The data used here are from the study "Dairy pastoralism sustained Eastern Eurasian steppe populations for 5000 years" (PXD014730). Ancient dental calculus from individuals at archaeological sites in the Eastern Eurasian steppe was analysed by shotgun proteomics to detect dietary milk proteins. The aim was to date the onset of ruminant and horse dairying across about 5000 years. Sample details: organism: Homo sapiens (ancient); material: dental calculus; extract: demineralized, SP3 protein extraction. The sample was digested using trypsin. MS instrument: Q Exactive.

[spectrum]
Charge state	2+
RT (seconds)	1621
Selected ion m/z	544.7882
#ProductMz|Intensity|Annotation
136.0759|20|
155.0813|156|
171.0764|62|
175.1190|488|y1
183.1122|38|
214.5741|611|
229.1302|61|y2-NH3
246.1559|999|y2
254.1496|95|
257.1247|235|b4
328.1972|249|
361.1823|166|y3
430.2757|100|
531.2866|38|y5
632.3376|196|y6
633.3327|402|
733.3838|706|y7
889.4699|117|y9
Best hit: AGAGVTTAVDAR (confident, 99%)
Molecular formula: C44H77N15O17; Calculated mass: 1087.5622 Da; Precursor mass error: -0.3 ppm; Matched intensity: 63%; Backbone bonds with an ion: 8 of 11; Specificity: one end was not made by the enzyme